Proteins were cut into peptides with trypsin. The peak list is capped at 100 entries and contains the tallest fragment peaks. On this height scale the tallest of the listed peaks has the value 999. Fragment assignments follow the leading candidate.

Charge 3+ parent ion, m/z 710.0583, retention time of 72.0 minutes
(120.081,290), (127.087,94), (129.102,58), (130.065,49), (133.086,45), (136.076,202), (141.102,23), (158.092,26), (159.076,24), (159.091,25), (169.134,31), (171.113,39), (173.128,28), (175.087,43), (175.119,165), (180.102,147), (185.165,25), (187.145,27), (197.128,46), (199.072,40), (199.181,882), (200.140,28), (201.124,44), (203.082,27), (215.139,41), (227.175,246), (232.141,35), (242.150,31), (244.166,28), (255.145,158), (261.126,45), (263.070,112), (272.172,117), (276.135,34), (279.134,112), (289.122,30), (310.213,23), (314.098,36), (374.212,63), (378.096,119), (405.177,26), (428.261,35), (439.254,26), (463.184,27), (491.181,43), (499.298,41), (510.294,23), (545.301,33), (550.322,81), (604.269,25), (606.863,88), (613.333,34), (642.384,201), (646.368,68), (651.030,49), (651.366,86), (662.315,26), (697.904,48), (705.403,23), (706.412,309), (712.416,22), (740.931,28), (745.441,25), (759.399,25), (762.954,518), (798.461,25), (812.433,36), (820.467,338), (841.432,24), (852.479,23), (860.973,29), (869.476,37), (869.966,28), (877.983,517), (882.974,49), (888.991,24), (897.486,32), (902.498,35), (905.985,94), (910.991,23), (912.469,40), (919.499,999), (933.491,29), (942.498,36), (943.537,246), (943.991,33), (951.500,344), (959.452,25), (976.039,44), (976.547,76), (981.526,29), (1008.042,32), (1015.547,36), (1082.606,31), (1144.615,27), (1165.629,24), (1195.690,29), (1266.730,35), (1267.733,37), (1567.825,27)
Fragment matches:
175.12  y1 +R
272.17  y2 +P
428.26  y4 +GV
499.30  y5 +A
646.37  y6 +F
745.44  y7 +V
943.54  y9 +PT
550.32  y10^2+ +R
606.86  y11^2+ +L
642.38  y12^2+ +A
706.41  y13^2+ +Q
762.95  y14^2+ +I
820.47  y15^2+ +D
877.98  y16^2+ +D
951.50  y17^2+ +M(+15.99)
1008.04  y18^2+ +L
227.18  b2 +LL
374.21  b3 +M(+15.99)
604.27  b5 +DD
158.09  y1-17
255.15  y2-17
1082.61  y10-17
1195.69  y11-17
1266.73  y12-17
697.90  y13-17^2+
869.48  y16-17^2+
919.50  y17-64^2+
942.50  y17-18^2+
976.04  y18-64^2+
310.21  b3-64
199.18  a2
169.13  VP-28 internal
173.13  TV-28 internal
197.13  VP internal
201.12  TV internal
242.15  IQ internal
261.13  LM(+15.99) internal
263.07  M(+15.99)D internal
276.14  FAG internal
378.10  M(+15.99)DD internal
491.18  LM(+15.99)DD internal
120.08  imm(F)
976.55  y18-64^2+ isotope
1267.73  y12-17 isotope
Interpretation: LLM(+15.99)DDIQALRPTVFAGVPR
Certainty: 0.50
Not ruled out: LIM(+15.99)DDIQALRPTVFAGVPR - 0.50
Precursor neutral mass: 2127.153 Da